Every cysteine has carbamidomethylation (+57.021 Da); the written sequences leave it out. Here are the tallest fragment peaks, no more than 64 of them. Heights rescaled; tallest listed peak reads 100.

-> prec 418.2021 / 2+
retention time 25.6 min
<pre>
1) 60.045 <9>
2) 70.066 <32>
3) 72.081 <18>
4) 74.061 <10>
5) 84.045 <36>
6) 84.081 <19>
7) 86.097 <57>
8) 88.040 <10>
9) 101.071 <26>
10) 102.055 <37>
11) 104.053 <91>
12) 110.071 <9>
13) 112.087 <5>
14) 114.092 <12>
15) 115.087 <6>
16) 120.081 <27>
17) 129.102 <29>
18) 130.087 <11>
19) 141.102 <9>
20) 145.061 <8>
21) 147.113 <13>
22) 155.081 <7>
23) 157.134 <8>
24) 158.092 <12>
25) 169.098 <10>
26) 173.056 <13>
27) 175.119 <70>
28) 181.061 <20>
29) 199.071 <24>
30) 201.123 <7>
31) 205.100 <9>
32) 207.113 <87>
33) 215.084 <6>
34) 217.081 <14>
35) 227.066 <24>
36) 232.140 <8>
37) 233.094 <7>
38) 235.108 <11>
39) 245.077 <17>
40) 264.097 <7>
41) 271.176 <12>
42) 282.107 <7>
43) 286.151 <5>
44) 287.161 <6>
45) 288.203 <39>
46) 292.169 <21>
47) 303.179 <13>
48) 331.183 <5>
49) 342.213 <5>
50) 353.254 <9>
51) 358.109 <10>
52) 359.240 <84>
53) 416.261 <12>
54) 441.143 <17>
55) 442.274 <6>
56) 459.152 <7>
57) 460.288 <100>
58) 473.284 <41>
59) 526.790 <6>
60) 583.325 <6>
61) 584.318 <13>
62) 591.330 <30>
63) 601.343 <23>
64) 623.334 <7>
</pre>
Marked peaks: y1 at 175.119, y2 at 288.203, y3 at 359.240, y4 at 460.288, y5 at 591.330, b2 at 245.077, y1-NH3 at 158.092, y2-NH3 at 271.176, y3-NH3 at 342.213, y4-H2O at 442.274, y5-H2O^2 at 287.161, b2-H2O at 227.066, b3-H2O at 358.109, b4-H2O at 459.152, a1 at 102.055, a2 at 217.081, MT-CO internal at 205.100, MT-H2O internal at 215.084, MT internal at 233.094, imm T at 74.061, imm E-H2O at 84.045, imm L/I at 86.097, imm D at 88.040, imm M at 104.053, imm R-NH3 at 112.087
Top candidate: EDMTALR
Match probability: 99%
PTMs: none
Error: -1.1 ppm
Intensity explained: 53%
Bonds covered: 5 of 6
Protein: L-cysteine:1D-myo-inositol 2-amino-2-deoxy-alpha-D-glucopyranoside ligase (mshC, Q0RLV2)
Location: 85-91

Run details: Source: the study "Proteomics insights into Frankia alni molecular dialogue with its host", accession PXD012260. The analysed material came from Frankia alni ACN14a. Conditions of this sample: strain: ACN14a. Enzyme used for proteolysis: trypsin. Acquired on Q Exactive.